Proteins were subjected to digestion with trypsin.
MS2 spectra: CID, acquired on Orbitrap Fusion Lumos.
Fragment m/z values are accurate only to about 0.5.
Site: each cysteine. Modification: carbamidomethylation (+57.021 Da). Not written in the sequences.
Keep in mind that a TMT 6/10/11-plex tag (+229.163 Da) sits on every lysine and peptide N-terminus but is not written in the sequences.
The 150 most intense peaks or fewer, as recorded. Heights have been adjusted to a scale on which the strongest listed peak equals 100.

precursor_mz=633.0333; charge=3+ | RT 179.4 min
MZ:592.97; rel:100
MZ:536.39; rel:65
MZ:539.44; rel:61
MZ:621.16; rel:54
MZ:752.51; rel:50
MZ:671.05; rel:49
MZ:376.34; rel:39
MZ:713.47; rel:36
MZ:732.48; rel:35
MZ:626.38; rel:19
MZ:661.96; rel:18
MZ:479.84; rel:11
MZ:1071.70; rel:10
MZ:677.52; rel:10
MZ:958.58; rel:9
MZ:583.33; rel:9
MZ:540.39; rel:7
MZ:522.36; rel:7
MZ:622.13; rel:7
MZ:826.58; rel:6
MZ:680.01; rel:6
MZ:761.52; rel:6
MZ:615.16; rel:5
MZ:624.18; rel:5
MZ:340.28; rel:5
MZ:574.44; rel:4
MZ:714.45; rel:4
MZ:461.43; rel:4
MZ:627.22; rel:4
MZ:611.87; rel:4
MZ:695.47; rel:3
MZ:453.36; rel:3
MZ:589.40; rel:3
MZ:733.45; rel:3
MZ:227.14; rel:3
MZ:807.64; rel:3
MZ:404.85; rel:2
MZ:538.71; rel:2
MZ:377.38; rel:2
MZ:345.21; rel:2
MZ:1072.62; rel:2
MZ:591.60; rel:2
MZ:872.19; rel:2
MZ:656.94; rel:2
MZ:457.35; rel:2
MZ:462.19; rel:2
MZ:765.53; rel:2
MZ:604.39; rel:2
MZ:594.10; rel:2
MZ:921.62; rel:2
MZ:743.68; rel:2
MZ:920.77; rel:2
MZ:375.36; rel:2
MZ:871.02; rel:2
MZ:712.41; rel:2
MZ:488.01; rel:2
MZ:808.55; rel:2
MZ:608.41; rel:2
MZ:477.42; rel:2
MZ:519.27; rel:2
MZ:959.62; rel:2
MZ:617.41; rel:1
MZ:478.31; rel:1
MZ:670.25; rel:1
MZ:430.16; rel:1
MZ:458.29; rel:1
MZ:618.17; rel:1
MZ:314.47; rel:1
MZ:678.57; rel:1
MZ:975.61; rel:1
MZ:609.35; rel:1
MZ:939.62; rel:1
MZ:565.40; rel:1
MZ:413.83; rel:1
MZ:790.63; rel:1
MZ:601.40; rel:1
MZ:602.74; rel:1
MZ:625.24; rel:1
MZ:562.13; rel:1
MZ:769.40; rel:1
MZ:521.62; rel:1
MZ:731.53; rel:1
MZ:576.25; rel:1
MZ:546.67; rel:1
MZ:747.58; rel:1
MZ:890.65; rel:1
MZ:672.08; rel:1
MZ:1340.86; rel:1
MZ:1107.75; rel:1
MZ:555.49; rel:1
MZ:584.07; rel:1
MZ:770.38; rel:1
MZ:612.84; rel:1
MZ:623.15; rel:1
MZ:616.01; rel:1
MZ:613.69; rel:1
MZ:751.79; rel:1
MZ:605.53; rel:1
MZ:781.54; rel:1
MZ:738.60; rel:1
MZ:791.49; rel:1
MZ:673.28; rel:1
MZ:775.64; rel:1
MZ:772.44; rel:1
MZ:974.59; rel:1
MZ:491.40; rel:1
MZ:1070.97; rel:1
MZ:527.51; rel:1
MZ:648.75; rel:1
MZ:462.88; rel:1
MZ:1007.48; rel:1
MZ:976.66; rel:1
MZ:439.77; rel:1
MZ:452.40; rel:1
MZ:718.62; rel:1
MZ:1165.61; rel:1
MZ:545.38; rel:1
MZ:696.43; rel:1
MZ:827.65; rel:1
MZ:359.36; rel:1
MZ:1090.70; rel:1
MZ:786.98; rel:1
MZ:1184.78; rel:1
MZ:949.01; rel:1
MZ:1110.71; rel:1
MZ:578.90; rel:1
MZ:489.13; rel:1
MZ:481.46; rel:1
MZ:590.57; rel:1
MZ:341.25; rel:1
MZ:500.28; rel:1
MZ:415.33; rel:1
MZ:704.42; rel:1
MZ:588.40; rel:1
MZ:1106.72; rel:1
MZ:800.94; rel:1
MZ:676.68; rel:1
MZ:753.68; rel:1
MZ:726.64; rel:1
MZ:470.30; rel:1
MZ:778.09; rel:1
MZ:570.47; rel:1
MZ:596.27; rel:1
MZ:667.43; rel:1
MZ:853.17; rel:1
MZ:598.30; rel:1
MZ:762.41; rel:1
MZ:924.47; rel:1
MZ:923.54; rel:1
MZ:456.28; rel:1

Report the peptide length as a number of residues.
It contains 13 residues.

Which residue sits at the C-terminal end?
K, lysine.

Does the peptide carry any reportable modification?
No modifications to list.

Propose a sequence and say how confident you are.
GGIFQPELLSSYK
Estimated confidence: very strong
Alternative assignments: none found

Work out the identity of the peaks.
376.34 y1; 539.44 y2; 626.38 y3; 713.47 y4; 826.58 y5; 583.33 y8²⁺; 457.35 b3; 604.39 b4; 732.48 b5; 958.58 b7; 479.84 b7²⁺; 1071.70 b8; 536.39 b8²⁺; 592.97 b9²⁺; 680.01 b11²⁺; 761.52 b12²⁺; 522.36 y2-NH3; 695.47 y4-H2O; 461.43 y6-H2O²⁺; 574.44 y8-H2O²⁺; 671.05 b11-H2O²⁺; 752.51 b12-H2O²⁺; 377.38 y1+i; 540.39 y2+i; 605.53 b4+i; 627.22 y3+i; 696.43 y4-H2O+i; 733.45 b5+i; 827.65 y5+i; 959.62 b7+i; 1072.62 b8+i

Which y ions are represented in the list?
y1, y2, y3, y4, y5 and y8.